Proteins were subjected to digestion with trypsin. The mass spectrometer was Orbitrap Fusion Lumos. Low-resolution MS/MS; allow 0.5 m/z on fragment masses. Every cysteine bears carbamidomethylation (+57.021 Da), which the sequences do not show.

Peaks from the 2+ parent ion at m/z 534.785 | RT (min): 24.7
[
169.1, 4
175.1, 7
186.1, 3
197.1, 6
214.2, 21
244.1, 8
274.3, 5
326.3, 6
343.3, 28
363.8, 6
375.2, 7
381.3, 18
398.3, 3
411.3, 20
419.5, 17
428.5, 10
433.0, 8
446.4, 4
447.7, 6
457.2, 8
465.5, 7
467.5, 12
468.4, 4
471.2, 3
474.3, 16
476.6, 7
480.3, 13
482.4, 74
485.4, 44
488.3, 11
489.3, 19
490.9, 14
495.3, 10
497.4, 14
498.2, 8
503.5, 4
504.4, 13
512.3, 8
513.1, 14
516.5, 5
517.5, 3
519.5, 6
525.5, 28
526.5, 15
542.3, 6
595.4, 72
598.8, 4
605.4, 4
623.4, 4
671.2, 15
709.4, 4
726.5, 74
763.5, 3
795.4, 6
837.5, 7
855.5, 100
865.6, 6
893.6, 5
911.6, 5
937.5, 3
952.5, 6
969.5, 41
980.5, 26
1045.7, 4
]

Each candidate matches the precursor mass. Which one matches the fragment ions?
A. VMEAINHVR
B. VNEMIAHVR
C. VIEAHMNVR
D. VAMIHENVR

VNEMIAHVR, option B. Matched b and y ions: 11 for A, 17 for B, 10 for C and 8 for D.

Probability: 99%
Assignments: 855.5 (y7), 482.4 (y4), 726.5 (y6), 595.4 (y5), 485.4 (y8(2+)), 969.5 (y8), 343.3 (b3), 214.2 (b2), 411.3 (y3), 419.5 (y7-H2O(2+)), 474.3 (b4), 428.5 (y7(2+)), 457.2 (b4-NH3), 837.5 (y7-H2O), 175.1 (y1), 326.3 (b3-NH3), 795.4 (b7), 363.8 (y6(2+)), 952.5 (y8-NH3), 197.1 (b2-NH3), 274.3 (y2), 709.4 (y6-NH3), 186.1 (a2)